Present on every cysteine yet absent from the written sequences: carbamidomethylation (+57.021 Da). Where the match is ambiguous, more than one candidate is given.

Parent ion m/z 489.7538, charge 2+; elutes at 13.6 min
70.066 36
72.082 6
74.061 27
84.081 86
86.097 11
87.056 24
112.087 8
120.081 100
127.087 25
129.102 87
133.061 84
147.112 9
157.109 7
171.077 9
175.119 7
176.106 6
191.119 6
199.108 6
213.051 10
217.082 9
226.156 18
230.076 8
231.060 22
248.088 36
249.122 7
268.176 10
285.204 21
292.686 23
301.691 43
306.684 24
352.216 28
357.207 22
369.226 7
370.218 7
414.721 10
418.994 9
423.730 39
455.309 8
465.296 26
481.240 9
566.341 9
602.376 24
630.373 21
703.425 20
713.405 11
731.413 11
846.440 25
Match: RKPTFTDN
Certainty: very strong
Theoretical neutral mass: 977.4930 Da; Error: +0.0 ppm; Backbone bonds with an ion: 4 of 7; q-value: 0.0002
Peak assignments: imm(P) at 70.066, imm(T) at 74.061, imm(K-NH3) at 84.081, imm(N) at 87.056, imm(R-NH3) at 112.087, imm(F) at 120.081, y1 at 133.061, internal PT at 199.108, internal TD at 217.082, internal KP at 226.156, y2-H2O at 230.076, y2-NH3 at 231.060, y2 at 248.088, internal TF at 249.122, b2-NH3 at 268.176, b2 at 285.204, b5-H2O++ at 306.684, b6-H2O++ at 357.207, b7-H2O++ at 414.721, b7++ at 423.730, b4-H2O at 465.296, prec-NH3++ at 481.240, a5 at 602.376, b5 at 630.373, b6-H2O at 713.405, b7 at 846.440

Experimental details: The sample was obtained from Dreissena polymorpha. Digest: trypsin. Instrument: Q Exactive HF.